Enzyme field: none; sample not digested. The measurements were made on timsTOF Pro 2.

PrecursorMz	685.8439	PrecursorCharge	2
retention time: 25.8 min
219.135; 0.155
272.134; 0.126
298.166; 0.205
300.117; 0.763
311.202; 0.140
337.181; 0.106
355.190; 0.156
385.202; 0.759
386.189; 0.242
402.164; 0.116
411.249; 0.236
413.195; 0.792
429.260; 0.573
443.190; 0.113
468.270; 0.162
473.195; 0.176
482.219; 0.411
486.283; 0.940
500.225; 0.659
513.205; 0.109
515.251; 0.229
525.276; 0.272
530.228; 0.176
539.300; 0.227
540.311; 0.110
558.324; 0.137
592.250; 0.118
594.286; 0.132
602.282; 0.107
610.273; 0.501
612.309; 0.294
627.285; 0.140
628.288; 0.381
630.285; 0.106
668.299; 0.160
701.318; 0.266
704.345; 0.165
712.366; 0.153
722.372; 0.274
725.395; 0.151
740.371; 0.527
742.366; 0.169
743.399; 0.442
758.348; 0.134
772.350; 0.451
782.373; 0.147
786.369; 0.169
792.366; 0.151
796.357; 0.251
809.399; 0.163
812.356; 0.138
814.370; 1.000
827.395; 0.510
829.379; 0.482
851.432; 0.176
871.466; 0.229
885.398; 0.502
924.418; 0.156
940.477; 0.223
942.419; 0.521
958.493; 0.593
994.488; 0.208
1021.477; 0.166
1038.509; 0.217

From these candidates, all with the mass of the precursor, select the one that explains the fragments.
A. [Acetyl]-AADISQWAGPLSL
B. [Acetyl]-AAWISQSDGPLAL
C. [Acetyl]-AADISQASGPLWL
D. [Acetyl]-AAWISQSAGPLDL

Answer: A, [Acetyl]-AADISQWAGPLSL. A count of matched b and y ions gives 13 for A, 1 for B, 8 for C and 1 for D.

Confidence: firm
Fragment ions:
- 219.135: y2
- 300.117: b3
- 355.190: internal-GPLS
- 385.202: a4
- 411.249: y4-H2O
- 413.195: b4
- 429.260: y4
- 468.270: y5-H2O
- 482.219: b5-H2O
- 486.283: y5
- 500.225: b5
- 515.251: internal-ISQW
- 539.300: y6-H2O
- 540.311: y6-H2O iso1
- 610.273: b6-H2O
- 628.288: b6
- 725.395: y7-H2O
- 743.399: y7
- 786.369: a7
- 796.357: b7-H2O
- 814.370: b7
- 871.466: y8
- 885.398: b8
- 924.418: b9-H2O
- 940.477: y9-H2O
- 942.419: b9
- 958.493: y9
- 1021.477: b10-H2O